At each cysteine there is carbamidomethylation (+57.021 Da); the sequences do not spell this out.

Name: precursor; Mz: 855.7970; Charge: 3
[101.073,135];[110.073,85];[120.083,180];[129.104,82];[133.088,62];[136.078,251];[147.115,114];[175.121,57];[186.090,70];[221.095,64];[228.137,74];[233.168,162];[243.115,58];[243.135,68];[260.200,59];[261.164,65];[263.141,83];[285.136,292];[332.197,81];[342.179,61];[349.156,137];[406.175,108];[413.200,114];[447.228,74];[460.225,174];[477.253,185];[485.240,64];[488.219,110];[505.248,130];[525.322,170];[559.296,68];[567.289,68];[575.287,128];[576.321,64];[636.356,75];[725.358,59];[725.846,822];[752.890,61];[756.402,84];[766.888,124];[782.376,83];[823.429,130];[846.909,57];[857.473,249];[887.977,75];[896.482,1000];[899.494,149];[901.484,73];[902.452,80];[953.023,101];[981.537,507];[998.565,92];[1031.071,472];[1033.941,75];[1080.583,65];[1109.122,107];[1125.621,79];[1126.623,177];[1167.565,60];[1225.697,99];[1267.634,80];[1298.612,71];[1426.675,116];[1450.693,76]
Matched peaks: [(147.12, "y1 +K"), (260.20, "y2 +I"), (525.32, "y4 +QH"), (896.48, "y16(2+)"), (953.02, "y17(2+) +L"), (981.54, "y18(2+) +G"), (1031.07, "y19(2+) +V"), (1109.12, "y21(2+) +GV"), (221.10, "b2 +YG"), (349.16, "b3 +Q"), (406.18, "b4 +G"), (505.25, "b5 +V"), (129.10, "y1-H2O"), (887.98, "y16-NH3(2+)"), (488.22, "b5-NH3"), (477.25, "a5"), (186.09, "internal GQ"), (233.17, "internal FL-CO"), (261.16, "internal FL"), (342.18, "internal GQGV"), (101.07, "immonium Q"), (110.07, "immonium H"), (120.08, "immonium F"), (136.08, "immonium Y")]
Likeliest peptide: YGQGVVGLPGGCFLGPRPIDQHIK [probable, 90%]
Modifications: only the fixed ones
Elemental formula: C116H181N33O31S
Monoisotopic mass: 2564.3322 Da
Mass error: +14.4 ppm
Bond coverage: 10 of 23
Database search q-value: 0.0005
Protein's organism: Carnobacterium divergens

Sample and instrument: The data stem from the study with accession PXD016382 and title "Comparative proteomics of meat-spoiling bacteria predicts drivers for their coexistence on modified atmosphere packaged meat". Conditions of this sample: material: bacterial cells; medium: meat simulation medium; time: exponential growth phase. Digest: trypsin. The measurements used Q Exactive HF-X as the mass spectrometer and HCD for fragmentation.